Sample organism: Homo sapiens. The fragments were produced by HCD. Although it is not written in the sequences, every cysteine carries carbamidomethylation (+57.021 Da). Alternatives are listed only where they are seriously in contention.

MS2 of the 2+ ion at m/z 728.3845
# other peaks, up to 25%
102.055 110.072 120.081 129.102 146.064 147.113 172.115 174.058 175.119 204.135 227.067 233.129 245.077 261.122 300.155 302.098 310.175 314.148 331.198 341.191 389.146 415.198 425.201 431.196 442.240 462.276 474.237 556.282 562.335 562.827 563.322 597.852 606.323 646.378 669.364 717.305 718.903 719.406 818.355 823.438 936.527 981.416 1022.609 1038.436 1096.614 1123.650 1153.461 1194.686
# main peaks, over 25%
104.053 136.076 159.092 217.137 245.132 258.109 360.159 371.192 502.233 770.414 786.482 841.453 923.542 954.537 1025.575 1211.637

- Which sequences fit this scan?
  MLDAALATLNTHGK, 99%

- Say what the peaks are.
  imm. M 104.05
imm. H 110.07
y1-H2O 129.10
y1 147.11
y2 204.14
a2 217.14
b2 245.13
internal-DAA 258.11
internal-LDA 300.16
y3 341.19
b3 360.16
internal-LDAA 371.19
b4 431.20
y4 442.24
a5 474.24
b5 502.23
y5 556.28
y12^2+ 606.32
y6 669.36
y7 770.41
y8-H2O 823.44
y8 841.45
y9-H2O 936.53
y9 954.54
y10 1025.58
y11 1096.61
y12 1211.64

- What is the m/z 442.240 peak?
  mz=442.240; ion=y4; description=the last 4 residues (THGK), charge 1+

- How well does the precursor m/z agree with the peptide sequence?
  We calculate m/z 728.3849, so the error is -0.5 ppm.

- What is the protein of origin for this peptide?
  Stalled ribosome sensor GCN1 (GCN1, Q92616), residues 1276 to 1289.